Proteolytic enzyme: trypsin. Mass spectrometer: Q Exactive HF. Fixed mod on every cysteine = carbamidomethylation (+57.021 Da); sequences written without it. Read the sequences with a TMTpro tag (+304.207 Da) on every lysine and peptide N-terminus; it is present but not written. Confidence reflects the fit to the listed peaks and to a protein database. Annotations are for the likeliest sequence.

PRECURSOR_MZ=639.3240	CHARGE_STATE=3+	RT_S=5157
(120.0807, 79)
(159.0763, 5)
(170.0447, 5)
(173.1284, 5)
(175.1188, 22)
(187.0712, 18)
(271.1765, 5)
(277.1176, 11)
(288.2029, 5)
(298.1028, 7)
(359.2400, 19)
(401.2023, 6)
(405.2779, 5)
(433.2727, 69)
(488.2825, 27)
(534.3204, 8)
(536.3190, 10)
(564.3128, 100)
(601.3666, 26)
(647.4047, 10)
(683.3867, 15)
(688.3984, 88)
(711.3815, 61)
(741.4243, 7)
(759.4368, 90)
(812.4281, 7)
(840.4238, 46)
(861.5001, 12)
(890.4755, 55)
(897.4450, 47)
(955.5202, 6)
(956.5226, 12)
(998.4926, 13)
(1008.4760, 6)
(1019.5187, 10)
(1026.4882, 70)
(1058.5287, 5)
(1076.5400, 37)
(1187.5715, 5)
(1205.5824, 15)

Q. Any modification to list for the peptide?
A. No modification to report.

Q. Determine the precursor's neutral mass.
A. It is 1914.950 Da, since (m/z − 1.00728) × 3 gives that value.

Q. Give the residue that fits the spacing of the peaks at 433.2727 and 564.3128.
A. The step is 131.0401; methionine (M) has residue mass 131.0405 and matches it.

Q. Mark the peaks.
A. y1 +R (175.1188), y2 +L (288.2029), y3 +A (359.2400), y4 +E (488.2825), y5 +L (601.3666), y6 +S (688.3984), y7 +A (759.4368), y8 +M (890.4755), y9 +E (1019.5187), y10 +G (1076.5400), y11 +E (1205.5824), b1 +Q (433.2727), b2 +M (564.3128), b3 +F (711.3815), b4 +E (840.4238), b5 +G (897.4450), b6 +E (1026.4882), y2-NH3 (271.1765), y7-H2O (741.4243), y10-H2O (1058.5287), y11-H2O (1187.5715), b6-H2O (1008.4760), a1 (405.2779), a2 (536.3190), a3 (683.3867), a4 (812.4281), a6 (998.4926), internal-AS (159.0763), internal-EG (187.0712), internal-FE (277.1176), internal-ASLE (401.2023), Imm-F (120.0807)

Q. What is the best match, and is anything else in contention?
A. QMFEGEMASLEALR (near certain)
Probable co-eluting peptide: TGAIVDVPVGDELLGR (3+), giving b3 (534.3204), b4 (647.4047), b6 (861.5001), y9 (955.5202)